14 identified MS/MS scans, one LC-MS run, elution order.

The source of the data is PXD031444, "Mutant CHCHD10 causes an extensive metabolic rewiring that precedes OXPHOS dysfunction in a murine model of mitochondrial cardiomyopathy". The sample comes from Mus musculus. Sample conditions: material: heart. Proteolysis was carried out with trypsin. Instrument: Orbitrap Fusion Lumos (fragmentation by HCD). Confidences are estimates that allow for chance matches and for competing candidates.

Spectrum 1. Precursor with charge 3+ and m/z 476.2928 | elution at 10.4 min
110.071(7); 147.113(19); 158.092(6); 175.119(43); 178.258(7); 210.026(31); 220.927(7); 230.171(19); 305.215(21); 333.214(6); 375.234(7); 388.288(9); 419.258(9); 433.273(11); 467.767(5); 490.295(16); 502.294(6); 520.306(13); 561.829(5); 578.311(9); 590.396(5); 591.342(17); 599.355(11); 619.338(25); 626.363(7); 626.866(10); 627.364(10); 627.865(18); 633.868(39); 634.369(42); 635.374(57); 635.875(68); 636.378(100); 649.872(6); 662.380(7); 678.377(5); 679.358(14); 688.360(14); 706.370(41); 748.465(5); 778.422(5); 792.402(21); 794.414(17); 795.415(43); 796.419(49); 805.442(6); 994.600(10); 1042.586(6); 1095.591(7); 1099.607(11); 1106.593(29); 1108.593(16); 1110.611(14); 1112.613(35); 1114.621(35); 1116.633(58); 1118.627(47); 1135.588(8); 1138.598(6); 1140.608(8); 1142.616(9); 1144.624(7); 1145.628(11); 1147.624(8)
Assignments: 175.119 = y1; 994.600 = y7; 433.273 = b1; 520.306 = b2; 591.342 = b3; 662.380 = b4; 158.092 = y1-NH3; 590.396 = y2-NH3; 748.465 = y4-NH3; 502.294 = b2-H2O; 305.215 = intact tag
Candidate peptides:
1) (+304.21)-QSAAGTK(+304.21)R [highly likely]

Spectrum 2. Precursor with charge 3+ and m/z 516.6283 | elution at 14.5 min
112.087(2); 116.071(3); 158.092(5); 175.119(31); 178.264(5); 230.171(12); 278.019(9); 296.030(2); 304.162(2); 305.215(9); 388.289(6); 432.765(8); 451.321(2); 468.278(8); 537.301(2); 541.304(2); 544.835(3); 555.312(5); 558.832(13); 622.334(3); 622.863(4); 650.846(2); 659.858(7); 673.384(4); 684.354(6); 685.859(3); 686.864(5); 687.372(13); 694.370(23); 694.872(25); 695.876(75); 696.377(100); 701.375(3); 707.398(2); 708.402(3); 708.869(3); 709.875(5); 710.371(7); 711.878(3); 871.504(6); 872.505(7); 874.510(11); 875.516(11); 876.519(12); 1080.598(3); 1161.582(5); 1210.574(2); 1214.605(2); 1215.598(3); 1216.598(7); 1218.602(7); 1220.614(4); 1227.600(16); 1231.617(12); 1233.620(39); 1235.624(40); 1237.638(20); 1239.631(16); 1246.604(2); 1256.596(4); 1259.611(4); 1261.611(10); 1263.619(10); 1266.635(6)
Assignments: 175.119 = y1; 304.162 = y2; 432.765 = y4 2+; 1080.598 = y6; 468.278 = b1; 555.312 = b2; 684.354 = b3; 558.832 = b4 2+; 622.863 = b5 2+; 158.092 = y1-NH3; 537.301 = b2-H2O; 112.087 = R-NH3 immonium; 305.215 = intact tag
Candidate peptides:
1) (+304.21)-YSEK(+304.21)QER [highly likely]

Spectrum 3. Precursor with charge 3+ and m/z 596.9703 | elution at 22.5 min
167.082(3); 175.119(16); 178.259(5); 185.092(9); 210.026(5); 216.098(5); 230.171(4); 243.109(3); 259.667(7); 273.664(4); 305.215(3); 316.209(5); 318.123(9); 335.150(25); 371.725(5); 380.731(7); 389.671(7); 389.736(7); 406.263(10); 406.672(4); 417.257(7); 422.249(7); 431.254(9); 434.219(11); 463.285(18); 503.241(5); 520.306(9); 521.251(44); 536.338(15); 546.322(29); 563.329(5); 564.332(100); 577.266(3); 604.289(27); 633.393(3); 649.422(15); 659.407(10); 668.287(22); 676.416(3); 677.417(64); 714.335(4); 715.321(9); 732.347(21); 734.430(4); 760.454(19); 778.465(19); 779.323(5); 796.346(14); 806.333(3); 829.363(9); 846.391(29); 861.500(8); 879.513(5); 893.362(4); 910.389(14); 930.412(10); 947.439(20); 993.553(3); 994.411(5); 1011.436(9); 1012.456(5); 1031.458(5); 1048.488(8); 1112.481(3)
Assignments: 175.119 = y1; 335.150 = y2; 434.219 = y3; 521.251 = y4; 668.287 = y5; 796.346 = y6; 910.389 = y7; 1011.436 = y8; 1112.481 = y9; 406.263 = b1; 463.285 = b2; 564.332 = b3; 677.417 = b4; 778.465 = b5; 879.513 = b6; 993.553 = b7; 318.123 = y2-NH3; 503.241 = y4-H2O; 732.347 = y6-CH4SO; 779.323 = y6-NH3; 389.671 = y6-H2O 2+; 846.391 = y7-CH4SO; 893.362 = y7-NH3; 947.439 = y8-CH4SO; 994.411 = y8-NH3; 1048.488 = y9-CH4SO; 604.289 = y10-H2O 2+; 546.322 = b3-H2O; 659.407 = b4-H2O; 760.454 = b5-H2O; 861.500 = b6-H2O; 536.338 = a3; 649.422 = a4; 216.098 = TN internal; 243.109 = NQ internal; 305.215 = intact tag
Candidate peptides:
1) (+304.21)-TGTLTTNQM(+15.99)SVC(+57.02)R [almost certain]

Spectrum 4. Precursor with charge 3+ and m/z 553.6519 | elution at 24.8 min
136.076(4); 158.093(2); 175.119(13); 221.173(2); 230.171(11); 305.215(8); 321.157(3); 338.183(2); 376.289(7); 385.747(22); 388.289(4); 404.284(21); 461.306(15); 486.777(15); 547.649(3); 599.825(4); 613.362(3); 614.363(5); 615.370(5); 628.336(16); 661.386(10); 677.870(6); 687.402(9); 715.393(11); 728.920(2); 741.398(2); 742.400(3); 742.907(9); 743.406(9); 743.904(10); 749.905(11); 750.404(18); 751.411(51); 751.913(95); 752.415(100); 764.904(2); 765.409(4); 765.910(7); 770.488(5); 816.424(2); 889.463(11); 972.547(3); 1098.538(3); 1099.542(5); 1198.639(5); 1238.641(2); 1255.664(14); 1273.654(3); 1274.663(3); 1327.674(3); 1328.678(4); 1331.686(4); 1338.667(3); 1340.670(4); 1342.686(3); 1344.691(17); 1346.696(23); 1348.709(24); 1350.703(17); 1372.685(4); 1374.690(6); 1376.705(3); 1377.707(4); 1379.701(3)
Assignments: 175.119 = y1; 338.183 = y2; 770.488 = y3; 385.747 = y3 2+; 972.547 = y5; 486.777 = y5 2+; 1198.639 = y7; 599.825 = y7 2+; 1255.664 = y8; 628.336 = y8 2+; 404.284 = b1; 461.306 = b2; 687.402 = b4; 889.463 = b6; 661.386 = b7 2+; 158.093 = y1-NH3; 321.157 = y2-NH3; 1238.641 = y8-NH3; 376.289 = a1; 547.649 = parent-H2O 3+; 136.076 = Y immonium; 305.215 = intact tag
Candidate peptides:
1) (+304.21)-VGPESDK(+304.21)YR [almost certain]

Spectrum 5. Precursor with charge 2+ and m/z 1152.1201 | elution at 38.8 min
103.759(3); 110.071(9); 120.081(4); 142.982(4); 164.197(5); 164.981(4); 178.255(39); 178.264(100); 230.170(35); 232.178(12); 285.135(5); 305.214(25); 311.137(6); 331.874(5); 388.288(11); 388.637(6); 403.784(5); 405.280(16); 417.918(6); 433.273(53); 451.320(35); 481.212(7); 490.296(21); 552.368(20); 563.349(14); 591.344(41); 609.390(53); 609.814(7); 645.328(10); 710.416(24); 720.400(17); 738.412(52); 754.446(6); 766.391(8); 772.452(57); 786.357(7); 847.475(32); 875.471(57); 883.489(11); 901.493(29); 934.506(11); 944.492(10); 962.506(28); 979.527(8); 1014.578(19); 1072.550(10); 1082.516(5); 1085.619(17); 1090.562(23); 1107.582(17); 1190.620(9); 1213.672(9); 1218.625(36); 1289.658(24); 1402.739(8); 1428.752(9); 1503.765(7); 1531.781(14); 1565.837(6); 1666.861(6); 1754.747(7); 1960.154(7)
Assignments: 451.320 = y1; 552.368 = y2; 609.390 = y3; 772.452 = y4; 901.493 = y5; 1014.578 = y6; 1085.619 = y7; 1213.672 = y8; 1428.752 = y10; 1565.837 = y11; 433.273 = b1; 490.296 = b2; 591.344 = b3; 738.412 = b4; 875.471 = b5; 962.506 = b6; 1090.562 = b7; 1218.625 = b8; 609.814 = b8 2+; 1289.658 = b9; 645.328 = b9 2+; 1402.739 = b10; 1531.781 = b11; 766.391 = b11 2+; 754.446 = y4-H2O; 883.489 = y5-H2O; 720.400 = b4-H2O; 944.492 = b6-H2O; 1072.550 = b7-H2O; 405.280 = a1; 563.349 = a3; 710.416 = a4; 847.475 = a5; 934.506 = a6; 1190.620 = a8; 285.135 = FH internal; 481.212 = HSQQ internal; 110.071 = H immonium; 120.081 = F immonium; 305.214 = intact tag
Candidate peptides:
1) (+304.21)-QGTFHSQQALEYGTK(+304.21) [almost certain]

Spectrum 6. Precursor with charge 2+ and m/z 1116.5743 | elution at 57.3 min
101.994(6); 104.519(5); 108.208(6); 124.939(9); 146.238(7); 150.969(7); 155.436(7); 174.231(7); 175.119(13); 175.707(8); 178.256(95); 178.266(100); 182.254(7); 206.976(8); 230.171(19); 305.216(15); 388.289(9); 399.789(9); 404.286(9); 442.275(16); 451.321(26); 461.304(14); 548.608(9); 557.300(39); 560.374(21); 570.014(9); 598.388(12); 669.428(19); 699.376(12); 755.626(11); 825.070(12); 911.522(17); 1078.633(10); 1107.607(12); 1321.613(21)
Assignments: 451.321 = y1; 598.388 = y2; 669.428 = y3; 911.522 = y6; 442.275 = b1; 557.300 = b2; 699.376 = b4; 1321.613 = b9; 1107.607 = y8-H2O; 305.216 = intact tag
Candidate peptides:
1) (+304.21)-HDAATC(+57.02)FVDAGNAFK(+304.21) [almost certain]

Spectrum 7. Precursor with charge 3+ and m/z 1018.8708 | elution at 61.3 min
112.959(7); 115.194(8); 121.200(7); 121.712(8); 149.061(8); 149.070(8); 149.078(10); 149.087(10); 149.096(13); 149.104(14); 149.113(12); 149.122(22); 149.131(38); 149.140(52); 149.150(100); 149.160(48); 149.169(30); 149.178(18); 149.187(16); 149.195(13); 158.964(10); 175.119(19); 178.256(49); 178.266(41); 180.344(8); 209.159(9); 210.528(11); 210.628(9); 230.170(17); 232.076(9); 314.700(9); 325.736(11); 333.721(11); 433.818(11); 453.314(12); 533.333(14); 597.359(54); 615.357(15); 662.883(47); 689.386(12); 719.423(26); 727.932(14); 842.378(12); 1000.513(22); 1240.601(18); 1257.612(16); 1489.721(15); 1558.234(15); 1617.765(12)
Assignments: 175.119 = y1; 615.357 = y6; 1000.513 = y9; 1257.612 = y11; 1489.721 = y13; 1617.765 = y14; 533.333 = b4 2+; 597.359 = b5 2+; 662.883 = b6 2+; 719.423 = b7 2+; 1240.601 = y11-NH3
Candidate peptides:
1) (+304.21)-K(+304.21)EQAQMLQTMQEQEQAAQGLR [highly likely]

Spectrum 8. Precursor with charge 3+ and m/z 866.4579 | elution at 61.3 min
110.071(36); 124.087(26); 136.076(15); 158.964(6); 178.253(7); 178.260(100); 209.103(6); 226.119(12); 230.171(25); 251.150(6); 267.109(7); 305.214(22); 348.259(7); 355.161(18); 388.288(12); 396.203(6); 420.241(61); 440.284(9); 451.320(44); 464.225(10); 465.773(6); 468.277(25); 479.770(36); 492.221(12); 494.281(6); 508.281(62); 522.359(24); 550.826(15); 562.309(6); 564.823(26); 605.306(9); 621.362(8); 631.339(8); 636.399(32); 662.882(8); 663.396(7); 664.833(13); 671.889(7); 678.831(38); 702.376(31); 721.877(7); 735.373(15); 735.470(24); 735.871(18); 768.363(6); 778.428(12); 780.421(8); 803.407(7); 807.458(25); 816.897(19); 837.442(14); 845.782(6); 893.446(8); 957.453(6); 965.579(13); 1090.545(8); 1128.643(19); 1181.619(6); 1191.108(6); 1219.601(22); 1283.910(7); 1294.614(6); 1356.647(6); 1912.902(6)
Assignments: 451.320 = y1; 522.359 = y2; 636.399 = y3; 735.470 = y4; 965.579 = y6; 1128.643 = y7; 564.823 = y7 2+; 621.362 = y8 2+; 420.241 = b1; 631.339 = b3; 702.376 = b4; 1090.545 = b7; 1219.601 = b8; 1356.647 = b9; 678.831 = b9 2+; 735.373 = b10 2+; 816.897 = b11 2+; 226.119 = PQ internal; 251.150 = HL internal; 267.109 = EH internal; 355.161 = PQE internal; 492.221 = PQEH internal; 605.306 = PQEHL internal; 110.071 = H immonium; 136.076 = Y immonium; 305.214 = intact tag; 735.871 = b10 2+ isotope
Candidate peptides:
1) (+304.21)-DPNAYPQEHLYVMVNAK(+304.21) [highly likely]

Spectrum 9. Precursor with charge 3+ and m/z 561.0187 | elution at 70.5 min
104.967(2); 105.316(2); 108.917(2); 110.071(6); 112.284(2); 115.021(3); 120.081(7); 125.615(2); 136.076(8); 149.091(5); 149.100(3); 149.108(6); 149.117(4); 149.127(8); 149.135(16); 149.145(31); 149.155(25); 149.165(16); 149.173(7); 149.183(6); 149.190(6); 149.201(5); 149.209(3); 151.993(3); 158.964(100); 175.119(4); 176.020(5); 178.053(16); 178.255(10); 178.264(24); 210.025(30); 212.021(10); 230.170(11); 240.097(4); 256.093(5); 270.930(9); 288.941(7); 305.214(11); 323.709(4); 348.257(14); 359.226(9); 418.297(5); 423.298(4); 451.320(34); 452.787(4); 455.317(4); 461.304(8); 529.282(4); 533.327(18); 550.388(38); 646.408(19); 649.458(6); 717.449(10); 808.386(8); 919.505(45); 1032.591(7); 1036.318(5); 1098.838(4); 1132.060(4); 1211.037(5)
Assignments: 451.320 = y1; 550.388 = y2; 649.458 = y3; 533.327 = b2; 646.408 = b3; 717.449 = b4; 919.505 = b6; 1032.591 = b7; 305.214 = intact tag
Candidate peptides:
1) (+304.21)-EVLASDLVVK(+304.21) [almost certain]

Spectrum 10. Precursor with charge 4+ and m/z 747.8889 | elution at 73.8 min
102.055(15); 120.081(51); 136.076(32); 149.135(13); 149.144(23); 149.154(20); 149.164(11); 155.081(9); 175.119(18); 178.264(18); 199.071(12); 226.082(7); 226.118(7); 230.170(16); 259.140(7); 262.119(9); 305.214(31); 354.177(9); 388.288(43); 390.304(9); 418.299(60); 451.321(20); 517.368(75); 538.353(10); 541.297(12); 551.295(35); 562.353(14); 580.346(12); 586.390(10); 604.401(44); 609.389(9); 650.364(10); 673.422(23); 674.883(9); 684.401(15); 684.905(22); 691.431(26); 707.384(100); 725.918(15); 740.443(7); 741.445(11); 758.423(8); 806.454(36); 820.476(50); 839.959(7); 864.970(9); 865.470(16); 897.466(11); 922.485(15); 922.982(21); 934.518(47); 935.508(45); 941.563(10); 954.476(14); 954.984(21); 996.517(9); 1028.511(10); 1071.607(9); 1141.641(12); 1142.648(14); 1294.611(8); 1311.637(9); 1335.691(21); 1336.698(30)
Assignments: 175.119 = y1; 551.295 = y5; 650.364 = y6; 707.384 = y7; 806.454 = y8; 684.401 = y10 2+; 954.476 = y14 2+; 418.299 = b1; 517.368 = b2; 604.401 = b3; 691.431 = b4; 820.476 = b5; 934.518 = b6; 1311.637 = b9; 259.140 = y2-NH3; 922.485 = y14-CH4SO 2+; 586.390 = b3-H2O; 673.422 = b4-H2O; 1294.611 = b9-NH3; 390.304 = a1; 262.119 = NF internal; 562.353 = K(+304.21)E internal; 580.346 = M(+15.99)K(+304.21) internal; 102.055 = E immonium; 120.081 = F immonium; 136.076 = Y immonium; 305.214 = intact tag; 684.905 = y10 2+ isotope; 922.982 = y14-CH4SO 2+ isotope; 954.984 = y14 2+ isotope
Candidate peptides:
1) (+304.21)-LVSSENFDDYM(+15.99)K(+304.21)EVGVGFATR [almost certain]

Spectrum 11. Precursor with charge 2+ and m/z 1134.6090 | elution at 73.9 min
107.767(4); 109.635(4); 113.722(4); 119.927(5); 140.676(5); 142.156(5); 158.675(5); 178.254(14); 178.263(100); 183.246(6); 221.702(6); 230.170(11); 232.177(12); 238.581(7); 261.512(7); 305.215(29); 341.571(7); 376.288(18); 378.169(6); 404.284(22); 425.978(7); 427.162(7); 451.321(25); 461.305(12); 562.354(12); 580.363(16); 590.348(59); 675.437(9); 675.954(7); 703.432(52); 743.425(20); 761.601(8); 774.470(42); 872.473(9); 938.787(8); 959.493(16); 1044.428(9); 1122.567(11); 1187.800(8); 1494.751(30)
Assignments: 451.321 = y1; 580.363 = y2; 743.425 = y3; 872.473 = y4; 1122.567 = y6; 1494.751 = y10; 404.284 = b1; 461.305 = b2; 590.348 = b3; 703.432 = b4; 774.470 = b5; 376.288 = a1; 562.354 = a3; 675.437 = a4; 305.215 = intact tag
Candidate peptides:
1) (+304.21)-VGEIAPGFAYSEYEK(+304.21) [almost certain]

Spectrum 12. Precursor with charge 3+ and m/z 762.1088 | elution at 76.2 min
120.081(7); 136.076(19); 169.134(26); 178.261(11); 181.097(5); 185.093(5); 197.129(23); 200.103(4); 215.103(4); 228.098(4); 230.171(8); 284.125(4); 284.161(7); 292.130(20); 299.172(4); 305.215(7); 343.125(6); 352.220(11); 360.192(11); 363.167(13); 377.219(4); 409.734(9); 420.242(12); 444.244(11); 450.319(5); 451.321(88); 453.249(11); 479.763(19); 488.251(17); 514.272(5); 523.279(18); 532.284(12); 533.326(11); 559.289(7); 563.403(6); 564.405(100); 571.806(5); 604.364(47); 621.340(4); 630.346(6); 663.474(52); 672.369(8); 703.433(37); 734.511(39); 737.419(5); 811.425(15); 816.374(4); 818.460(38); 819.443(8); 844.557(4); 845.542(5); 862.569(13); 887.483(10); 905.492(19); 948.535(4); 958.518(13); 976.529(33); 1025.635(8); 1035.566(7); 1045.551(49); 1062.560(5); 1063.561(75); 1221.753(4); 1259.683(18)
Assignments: 451.321 = y1; 564.405 = y2; 663.474 = y3; 734.511 = y4; 862.569 = y5; 1025.635 = y6; 1221.753 = y8; 420.242 = b1; 533.326 = b2; 604.364 = b3; 703.433 = b4; 818.460 = b5; 905.492 = b6; 976.529 = b7; 1063.561 = b8; 1259.683 = b10; 845.542 = y5-NH3; 887.483 = b6-H2O; 958.518 = b7-H2O; 1045.551 = b8-H2O; 948.535 = a7; 1035.566 = a8; 169.134 = PV-CO internal; 185.093 = SP internal; 197.129 = PV internal; 200.103 = QA internal; 215.103 = VD internal; 284.161 = SPV internal; 292.130 = YQ internal; 299.172 = QAV internal; 360.192 = PVY internal; 363.167 = YQA internal; 488.251 = PVYQ internal; 559.289 = PVYQA internal; 136.076 = Y immonium; 305.215 = intact tag
Candidate peptides:
1) (+304.21)-DLAVDSASPVYQAVIK(+304.21) [almost certain]

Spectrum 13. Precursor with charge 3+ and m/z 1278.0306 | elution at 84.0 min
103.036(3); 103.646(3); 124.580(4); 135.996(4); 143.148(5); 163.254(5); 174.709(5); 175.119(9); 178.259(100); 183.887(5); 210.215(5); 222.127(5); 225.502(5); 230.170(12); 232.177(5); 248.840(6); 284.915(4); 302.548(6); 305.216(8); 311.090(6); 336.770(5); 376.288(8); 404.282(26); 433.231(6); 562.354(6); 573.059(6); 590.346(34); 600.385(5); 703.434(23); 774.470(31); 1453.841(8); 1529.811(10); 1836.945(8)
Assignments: 175.119 = y1; 600.385 = y5; 1453.841 = y9; 1529.811 = y20 2+; 404.282 = b1; 590.346 = b3; 703.434 = b4; 774.470 = b5; 376.288 = a1; 562.354 = a3; 305.216 = intact tag
Candidate peptides:
1) (+304.21)-VGEIAPGFAYSEYEK(+304.21)EYEK(+304.21)EQALIR [highly likely]

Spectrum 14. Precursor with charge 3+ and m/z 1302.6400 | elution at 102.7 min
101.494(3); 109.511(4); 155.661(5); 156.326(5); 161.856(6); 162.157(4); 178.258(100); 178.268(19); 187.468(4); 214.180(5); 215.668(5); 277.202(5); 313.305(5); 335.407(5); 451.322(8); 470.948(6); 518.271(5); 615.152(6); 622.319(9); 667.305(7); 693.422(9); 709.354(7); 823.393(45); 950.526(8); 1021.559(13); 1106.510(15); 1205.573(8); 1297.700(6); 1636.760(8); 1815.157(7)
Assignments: 451.322 = y1; 693.422 = y3; 950.526 = y5; 1021.559 = y6; 1297.700 = y8; 622.319 = b3; 709.354 = b4; 823.393 = b5; 1106.510 = b8; 1205.573 = b9; 1636.760 = b13
Candidate peptides:
1) (+304.21)-GEMSNPGEVC(+57.02)SALNLC(+57.02)QSLQEYLAEQNQK(+304.21) [highly likely]